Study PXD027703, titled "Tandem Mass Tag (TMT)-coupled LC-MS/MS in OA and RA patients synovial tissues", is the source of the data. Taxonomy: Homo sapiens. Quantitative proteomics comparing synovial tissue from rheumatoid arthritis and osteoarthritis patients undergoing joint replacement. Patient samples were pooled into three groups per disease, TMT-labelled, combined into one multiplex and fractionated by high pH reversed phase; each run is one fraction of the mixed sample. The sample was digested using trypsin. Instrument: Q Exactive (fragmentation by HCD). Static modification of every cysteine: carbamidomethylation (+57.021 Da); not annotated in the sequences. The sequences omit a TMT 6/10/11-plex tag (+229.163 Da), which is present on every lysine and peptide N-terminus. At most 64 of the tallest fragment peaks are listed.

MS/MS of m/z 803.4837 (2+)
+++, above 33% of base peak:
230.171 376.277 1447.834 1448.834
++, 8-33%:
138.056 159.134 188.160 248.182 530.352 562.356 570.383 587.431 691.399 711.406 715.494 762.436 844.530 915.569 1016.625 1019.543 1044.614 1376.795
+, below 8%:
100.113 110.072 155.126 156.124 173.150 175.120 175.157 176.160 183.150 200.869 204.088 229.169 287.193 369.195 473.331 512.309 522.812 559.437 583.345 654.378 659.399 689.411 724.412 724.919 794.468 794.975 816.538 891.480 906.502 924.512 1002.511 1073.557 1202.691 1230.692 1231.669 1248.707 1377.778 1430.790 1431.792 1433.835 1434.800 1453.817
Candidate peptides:
- KQEAEWK | 0.99
Elemental formula: C65[13C]12H123N14[15N]3O19 | Monoisotopic mass: 1604.9495 Da | Mass error: +2.1 ppm | Intensity explained: 47% | Backbone bonds with an ion: 6 of 6 | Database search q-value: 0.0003 | Protein match: Clathrin light chain A (CLTA, P09496) | Protein positions: 130-136 | Species: Homo sapiens
Peak identities:
230.171 cleaved tag
376.277 y1
1044.614 b5
562.356 y2
587.431 b1
844.530 b3
1019.543 y6
762.436 y4
915.569 b4
715.494 b2
691.399 y3
1230.692 b6
559.437 a1
794.975 p-NH3^2+
891.480 y5
1202.691 a6
1002.511 y6-NH3
816.538 a3
522.812 b5^2+